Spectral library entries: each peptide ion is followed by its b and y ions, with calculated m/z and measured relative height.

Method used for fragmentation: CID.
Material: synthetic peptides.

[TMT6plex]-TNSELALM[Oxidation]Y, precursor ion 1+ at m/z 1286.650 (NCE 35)
445.2608  0.03 (b2)
532.2928  0.05 (b3)
661.3354  0.34 (b4)
774.4195  0.46 (b5)
845.4566  0.85 (b6)
958.5406  1.00 (b7)
1105.5760  0.47 (b8)

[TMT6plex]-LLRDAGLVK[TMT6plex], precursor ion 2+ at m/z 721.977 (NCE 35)
343.2543  0.18 (b1)
376.2757  0.94 (y1)
428.2661  0.02 (b6 2+)
456.3383  0.17 (b2)
475.3441  0.31 (y2)
484.8082  0.05 (b7 2+)
494.3111  0.11 (y7 2+)
534.3423  0.11 (b8 2+)
550.8531  0.14 (y8 2+)
588.4282  0.12 (y3)
612.4395  0.40 (b3)
645.4497  0.57 (y4)
716.4868  1.00 (y5)
727.4664  0.77 (b4)
798.5035  0.08 (b5)
831.5137  0.61 (y6)
855.5250  0.07 (b6)
968.6090  0.22 (b7)
987.6149  0.11 (y7)
1067.6775  0.76 (b8)
1100.6989  0.10 (y8)

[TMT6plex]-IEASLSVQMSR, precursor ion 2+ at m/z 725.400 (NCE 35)
262.1510  0.04 (y2)
343.2543  0.38 (b1)
354.1789  0.01 (y6 2+)
393.1915  0.06 (y3)
410.7209  0.04 (y7 2+)
454.2369  0.01 (y8 2+)
472.2969  0.76 (b2)
489.7555  0.06 (y9 2+)
521.2501  0.11 (y4)
543.3340  0.32 (b3)
554.2768  0.02 (y10 2+)
620.3185  0.14 (y5)
630.3660  0.45 (b4)
707.3505  0.77 (y6)
743.4501  0.37 (b5)
820.4346  0.31 (y7)
830.4821  0.40 (b6)
907.4666  0.51 (y8)
929.5505  0.24 (b7)
978.5037  0.89 (y9)
1057.6091  0.39 (b8)
1107.5463  1.00 (y10)
1188.6495  0.15 (b9)
1275.6816  0.22 (b10)

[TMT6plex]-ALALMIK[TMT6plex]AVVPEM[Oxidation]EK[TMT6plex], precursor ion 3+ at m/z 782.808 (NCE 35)
301.2073  0.02 (b1)
376.2757  0.03 (y1)
414.2914  0.02 (b2)
439.7282  0.02 (y5 2+)
485.3285  0.04 (b3)
489.2624  0.02 (y6 2+)
505.3183  0.01 (y2)
598.4125  0.03 (b4)
600.4011  0.12 (b7 2+)
635.9197  0.19 (b8 2+)
652.3537  0.02 (y3)
685.4539  0.52 (b9 2+)
729.4531  0.05 (b5)
734.9881  1.00 (b10 2+)
752.9441  0.03 (y9 2+)
809.4861  0.03 (y10 2+)
842.5371  0.04 (b6)
848.0358  0.03 (b12 2+)
875.0063  0.03 (y11 2+)
878.4491  0.28 (y5)
931.5484  0.03 (y12 2+)
967.0670  0.02 (y13 2+)
977.5175  0.10 (y6)
986.0748  0.02 (b14 2+)
1023.6090  0.03 (y14 2+)
1076.5859  0.02 (y7)
1147.6230  0.02 (y8)
1369.9005  0.01 (b9)
1468.9690  0.03 (b10)

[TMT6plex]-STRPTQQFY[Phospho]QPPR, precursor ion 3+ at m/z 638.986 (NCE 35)
272.1717  0.06 (y2)
287.6791  0.10 (b3 2+)
317.2022  0.04 (b1)
336.2055  0.02 (b4 2+)
369.2245  0.35 (y3)
370.6600  0.09 (y5 2+)
386.7294  0.10 (b5 2+)
418.2499  0.04 (b2)
444.1942  0.01 (y6 2+)
450.7587  0.31 (b6 2+)
497.2831  0.13 (y4)
508.2235  0.01 (y7 2+)
514.7880  0.34 (b7 2+)
572.2528  0.02 (y8 2+)
574.3510  0.16 (b3)
588.3221  0.25 (b8 2+)
671.4038  0.05 (b4)
709.8370  0.38 (b9 2+)
740.3127  0.16 (y5)
749.3536  0.03 (y11 2+)
772.4515  0.01 (b5)
773.8663  1.00 (b10 2+)
799.8774  0.04 (y12 2+)
822.3926  0.13 (b11 2+)
870.9191  0.19 (b12 2+)
887.3811  0.34 (y6)
900.5101  0.03 (b6)
1028.5686  0.02 (b7)
1244.5460  0.01 (y9)
1341.5988  0.04 (y10)
1546.7252  0.01 (b10)

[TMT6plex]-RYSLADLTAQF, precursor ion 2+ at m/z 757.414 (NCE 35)
294.1448  0.03 (y2)
365.1819  0.02 (y3)
386.2713  0.02 (b1)
410.7476  0.02 (b5 2+)
468.2610  0.43 (b6 2+)
524.8030  0.09 (b7 2+)
575.3269  0.09 (b8 2+)
579.3137  0.07 (y5)
610.8455  0.23 (b9 2+)
636.3667  0.01 (b3)
674.8748  1.00 (b10 2+)
749.4507  0.11 (b4)
820.4879  0.05 (b5)
935.5148  0.36 (b6)
1048.5989  0.07 (b7)
1149.6465  0.06 (b8)
1220.6836  0.13 (b9)

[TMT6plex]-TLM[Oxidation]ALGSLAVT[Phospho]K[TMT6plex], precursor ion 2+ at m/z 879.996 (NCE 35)
331.2179  0.07 (b1)
376.2757  0.54 (y1)
444.3019  0.09 (b2)
492.7701  0.03 (y7 2+)
549.3121  0.01 (y8 2+)
557.2897  0.06 (y2)
584.8306  0.04 (y9 2+)
591.3373  0.10 (b3)
656.3582  0.07 (y3)
658.3483  0.03 (y10 2+)
662.3745  0.10 (b4)
714.8904  0.05 (y11 2+)
727.3953  0.09 (y4)
775.4586  0.28 (b5)
832.4800  0.52 (b6)
840.4793  1.00 (y5)
919.5120  0.07 (b7)
927.5114  0.06 (y6)
984.5328  0.10 (y7)
1032.5961  0.14 (b8)
1097.6169  0.07 (y8)
1103.6332  0.18 (b9)
1168.6541  0.04 (y9)
1202.7017  0.20 (b10)
1315.6895  0.05 (y10)
1383.7156  0.06 (b11)
1428.7734  0.04 (y11)

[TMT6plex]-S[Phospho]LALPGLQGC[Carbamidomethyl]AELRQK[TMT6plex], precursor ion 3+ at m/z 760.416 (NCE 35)
376.2757  0.08 (y1)
387.2634  0.06 (y4 2+)
397.1686  0.05 (b1)
487.3032  0.02 (y6 2+)
504.3343  0.05 (y2)
510.2526  0.01 (b2)
567.3185  0.11 (y7 2+)
581.2897  0.11 (b3)
595.8293  0.06 (y8 2+)
659.8586  0.04 (y9 2+)
660.4354  0.17 (y3)
694.3738  0.21 (b4)
716.4006  0.07 (y10 2+)
744.9113  0.11 (y11 2+)
773.5195  0.03 (y4)
793.4377  1.00 (y12 2+)
848.4481  0.03 (b6)
849.9797  0.16 (y13 2+)
885.4983  0.22 (y14 2+)
888.4575  0.02 (b14 2+)
902.5621  0.03 (y5)
942.0403  0.32 (y15 2+)
952.4868  0.03 (b15 2+)
961.5321  0.03 (b7)
973.5992  0.01 (y6)
1089.5907  0.01 (b8)
1133.6299  0.02 (y7)
1190.6514  0.04 (y8)
1431.7939  0.01 (y10)
1585.8682  0.02 (y12)

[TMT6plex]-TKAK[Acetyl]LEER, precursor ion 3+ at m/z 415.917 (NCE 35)
175.1190  0.09 (y1)
230.1601  0.09 (b2 2+)
265.6786  0.02 (b3 2+)
273.6477  0.05 (y4 2+)
304.1616  0.13 (y2)
331.2179  0.02 (b1)
350.7314  0.51 (b4 2+)
358.7005  0.23 (y5 2+)
394.2191  1.00 (y6 2+)
407.2734  0.49 (b5 2+)
433.2041  0.34 (y3)
458.2665  0.02 (y7 2+)
459.3128  0.48 (b2)
471.7947  0.09 (b6 2+)
530.3500  0.10 (b3)
536.3160  0.11 (b7 2+)
546.2882  0.68 (y4)
700.4555  0.02 (b4)
716.3937  0.05 (y5)
787.4308  0.04 (y6)

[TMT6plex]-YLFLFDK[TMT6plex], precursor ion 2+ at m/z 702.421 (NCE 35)
376.2757  1.00 (y1)
393.2336  0.38 (b1)
491.3027  0.16 (y2)
506.3176  0.42 (b2)
638.3711  0.44 (y3)
653.3860  0.45 (b3)
751.4551  0.35 (y4)
766.4701  0.35 (b4)
898.5236  0.51 (y5)
913.5385  0.16 (b5)
1011.6076  0.36 (y6)
1028.5654  0.88 (b6)

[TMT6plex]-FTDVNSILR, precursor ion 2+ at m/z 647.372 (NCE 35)
288.2030  0.01 (y2)
377.2386  0.07 (b1)
401.2871  0.01 (y3)
478.2863  0.04 (b2)
488.3191  0.03 (y4)
593.3132  0.90 (b3)
602.3621  0.13 (y5)
692.3817  0.08 (b4)
701.4304  1.00 (y6)
806.4246  0.08 (b5)
816.4574  0.08 (y7)
893.4566  0.17 (b6)
917.5051  0.23 (y8)
1006.5406  0.14 (b7)
1119.6248  0.19 (b8)

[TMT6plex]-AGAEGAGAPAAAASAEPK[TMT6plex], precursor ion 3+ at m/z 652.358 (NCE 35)
376.2757  0.02 (y1)
473.3285  1.00 (y2)
558.3085  0.01 (b4)
571.3243  0.02 (y10 2+)
602.3711  0.32 (y3)
635.3536  0.01 (y12 2+)
670.8722  0.01 (y13 2+)
673.4082  0.12 (y4)
686.3671  0.03 (b6)
743.3885  0.15 (b7)
760.4402  0.10 (y5)
814.4257  0.30 (b8)
831.4774  0.03 (y6)
902.5145  0.01 (y7)
982.5155  0.03 (b10)
1053.5526  0.04 (b11)
1124.5897  0.04 (b12)
1195.6268  0.03 (b13)

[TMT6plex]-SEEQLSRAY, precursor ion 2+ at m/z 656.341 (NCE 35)
253.1183  0.02 (y2)
317.2022  0.05 (b1)
409.2194  0.04 (y3)
446.2448  0.16 (b2)
496.2514  0.05 (y4)
530.2852  0.67 (b7 2+)
565.8038  0.19 (b8 2+)
575.2874  1.00 (b3)
609.3355  0.05 (y5)
703.3460  0.29 (b4)
737.3940  0.19 (y6)
816.4301  0.24 (b5)
866.4366  0.18 (y7)
903.4621  0.11 (b6)
995.4792  0.07 (y8)